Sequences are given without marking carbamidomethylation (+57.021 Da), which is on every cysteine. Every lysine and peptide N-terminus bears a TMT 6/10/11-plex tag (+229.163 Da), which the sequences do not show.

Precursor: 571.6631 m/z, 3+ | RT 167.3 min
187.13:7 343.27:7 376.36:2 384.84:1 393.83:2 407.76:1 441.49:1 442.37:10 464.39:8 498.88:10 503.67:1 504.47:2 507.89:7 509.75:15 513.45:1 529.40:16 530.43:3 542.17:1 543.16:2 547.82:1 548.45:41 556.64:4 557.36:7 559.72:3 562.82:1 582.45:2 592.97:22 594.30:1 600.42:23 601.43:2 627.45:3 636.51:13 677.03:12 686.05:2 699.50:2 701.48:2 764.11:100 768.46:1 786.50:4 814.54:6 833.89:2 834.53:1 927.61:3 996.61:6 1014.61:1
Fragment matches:
* 764.11 = b12++
* 548.45 = b8-H2O++
* 600.42 = y6
* 592.97 = b9++
* 529.40 = y5
* 636.51 = b10++
* 677.03 = b11-H2O++
* 442.37 = y4
* 498.88 = b7-H2O++
* 464.39 = b6++
* 343.27 = y3
* 507.89 = b7++
* 557.36 = b8++
* 187.13 = y2
* 814.54 = b5
* 996.61 = b7-H2O
* 786.50 = y8
* 927.61 = b6
* 530.43 = y5 13C
* 627.45 = b10-H2O++
* 686.05 = b11++
* 582.45 = y6-H2O
* 699.50 = y7
* 601.43 = y6 13C
* 701.48 = b4
* 1014.61 = b7
Putative peptide: QIDDILSVASVRPA
Match confidence: 0.99
Calculated mass: 1711.9671 Da
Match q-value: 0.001
Organism: Homo sapiens

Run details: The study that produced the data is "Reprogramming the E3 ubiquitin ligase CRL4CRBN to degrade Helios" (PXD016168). The sample originates from Homo sapiens. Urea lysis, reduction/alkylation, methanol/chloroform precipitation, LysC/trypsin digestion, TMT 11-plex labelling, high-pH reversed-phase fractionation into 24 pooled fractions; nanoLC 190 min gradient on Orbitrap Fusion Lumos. Experimental condition: run type: fraction series; strain: Jurkat; material: cells; health: T-cell acute lymphoblastic leukemia cell line; time: 4 hours; tmt channels: vehicle (DMSO) x3, ALV1 1 µM, ALV2 1 µM; fraction: 21. The digestion used trypsin. MS/MS on Orbitrap Fusion Lumos, fragmentation by CID. Expect fragment mass errors of up to 0.5 m/z.